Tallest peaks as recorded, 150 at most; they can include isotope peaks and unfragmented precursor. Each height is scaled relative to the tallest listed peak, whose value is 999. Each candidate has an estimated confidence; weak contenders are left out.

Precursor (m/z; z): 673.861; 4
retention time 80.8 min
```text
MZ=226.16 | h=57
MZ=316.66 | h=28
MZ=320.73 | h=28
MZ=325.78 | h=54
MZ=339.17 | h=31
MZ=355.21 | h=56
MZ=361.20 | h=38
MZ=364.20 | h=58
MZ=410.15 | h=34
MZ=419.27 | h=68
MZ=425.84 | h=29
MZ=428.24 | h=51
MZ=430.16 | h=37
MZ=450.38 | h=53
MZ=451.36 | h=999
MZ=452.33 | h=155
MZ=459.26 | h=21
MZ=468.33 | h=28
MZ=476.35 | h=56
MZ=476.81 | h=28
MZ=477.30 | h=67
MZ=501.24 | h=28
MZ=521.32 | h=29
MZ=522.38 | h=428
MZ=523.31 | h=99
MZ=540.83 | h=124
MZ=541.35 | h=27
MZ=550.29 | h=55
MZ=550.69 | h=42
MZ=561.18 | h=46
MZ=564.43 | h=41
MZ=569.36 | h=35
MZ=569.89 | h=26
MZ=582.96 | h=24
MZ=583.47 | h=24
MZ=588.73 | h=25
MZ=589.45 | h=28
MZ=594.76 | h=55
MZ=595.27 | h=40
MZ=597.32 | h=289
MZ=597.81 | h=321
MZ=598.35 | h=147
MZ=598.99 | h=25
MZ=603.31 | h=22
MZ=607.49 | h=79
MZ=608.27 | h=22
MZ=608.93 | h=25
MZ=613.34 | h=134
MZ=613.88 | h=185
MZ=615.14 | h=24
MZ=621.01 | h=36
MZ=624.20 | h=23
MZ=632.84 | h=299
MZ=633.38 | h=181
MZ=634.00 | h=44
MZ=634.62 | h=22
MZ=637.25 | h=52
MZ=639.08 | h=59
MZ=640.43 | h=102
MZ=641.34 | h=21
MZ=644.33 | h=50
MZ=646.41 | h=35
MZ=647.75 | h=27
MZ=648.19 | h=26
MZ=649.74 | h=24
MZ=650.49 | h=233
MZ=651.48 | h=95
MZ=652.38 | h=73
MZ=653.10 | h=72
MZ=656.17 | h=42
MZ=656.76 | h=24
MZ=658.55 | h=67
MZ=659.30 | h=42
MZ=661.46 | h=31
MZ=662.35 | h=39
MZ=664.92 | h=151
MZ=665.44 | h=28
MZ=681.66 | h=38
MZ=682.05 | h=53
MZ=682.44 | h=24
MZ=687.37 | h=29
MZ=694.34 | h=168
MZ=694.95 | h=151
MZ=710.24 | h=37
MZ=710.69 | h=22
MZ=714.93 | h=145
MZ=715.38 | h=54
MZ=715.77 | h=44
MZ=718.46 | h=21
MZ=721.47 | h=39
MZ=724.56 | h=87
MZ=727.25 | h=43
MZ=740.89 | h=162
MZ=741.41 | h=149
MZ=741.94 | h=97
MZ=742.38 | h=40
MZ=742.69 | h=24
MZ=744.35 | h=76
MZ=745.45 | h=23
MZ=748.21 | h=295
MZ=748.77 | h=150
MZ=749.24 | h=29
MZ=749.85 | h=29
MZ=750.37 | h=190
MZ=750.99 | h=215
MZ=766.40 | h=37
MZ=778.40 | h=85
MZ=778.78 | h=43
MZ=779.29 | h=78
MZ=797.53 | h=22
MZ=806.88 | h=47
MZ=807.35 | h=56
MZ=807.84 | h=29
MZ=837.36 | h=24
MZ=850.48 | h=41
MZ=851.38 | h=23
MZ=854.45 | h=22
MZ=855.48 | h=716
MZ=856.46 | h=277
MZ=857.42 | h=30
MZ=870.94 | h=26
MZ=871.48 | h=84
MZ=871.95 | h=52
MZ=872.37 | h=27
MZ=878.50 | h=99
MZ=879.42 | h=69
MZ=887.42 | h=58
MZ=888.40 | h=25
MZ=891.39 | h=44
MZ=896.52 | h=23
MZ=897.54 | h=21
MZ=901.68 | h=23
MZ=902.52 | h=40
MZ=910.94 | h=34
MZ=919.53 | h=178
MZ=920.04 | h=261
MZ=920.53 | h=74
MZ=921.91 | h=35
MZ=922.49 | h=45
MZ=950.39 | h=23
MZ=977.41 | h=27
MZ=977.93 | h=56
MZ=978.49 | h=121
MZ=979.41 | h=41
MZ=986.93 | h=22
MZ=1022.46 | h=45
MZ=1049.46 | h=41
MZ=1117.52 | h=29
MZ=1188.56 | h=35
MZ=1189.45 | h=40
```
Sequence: [TMTpro]-ATYSQPQIASFGWTEAQAK[TMTpro]
Assignment confidence: 0.99
Formula: C110[13C]14H188N26[15N]4O36 | Theoretical neutral mass: 2691.4154 Da | Explained intensity: 39% | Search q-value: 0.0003 | Protein: Dihydrolipoyl dehydrogenase (KY5_0322, A0A291Q0T0) | Residues: 351-369 | Neutral mass: 2691.415 Da
Assignments: y1 451.36, b5 855.48, y2 522.38, y8++ 597.81, b9++ 632.84, b5 iso1 856.46, y3 650.49, y11++ or b11++ 750.37, y14++ 919.53, b11-H2O++ 740.89, y1 iso1 452.33, y10++ 714.93, b3 640.43, y2 iso1 523.31, y3 iso1 651.48, b12++ 778.40, b2 477.30, y5 850.48, y4 721.47, y5 iso1 851.38, b3 iso1 641.34

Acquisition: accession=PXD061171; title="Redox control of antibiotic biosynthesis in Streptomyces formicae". The sample analysed here came from Streptomyces formicae. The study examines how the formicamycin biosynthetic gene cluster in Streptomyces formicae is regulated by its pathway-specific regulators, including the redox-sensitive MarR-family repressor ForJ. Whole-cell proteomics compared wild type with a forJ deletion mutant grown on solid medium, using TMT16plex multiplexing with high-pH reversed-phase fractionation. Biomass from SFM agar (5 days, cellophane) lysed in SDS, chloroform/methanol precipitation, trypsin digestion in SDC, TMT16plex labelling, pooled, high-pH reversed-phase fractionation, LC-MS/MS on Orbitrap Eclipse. Sample details: material: whole-cell biomass; medium: SFM agar; time: 5 days growth. Proteolysis: trypsin. Mass spectrometer: Orbitrap Eclipse. Fragmentation method: CID. The fragment scans are low resolution (about ±0.5 m/z).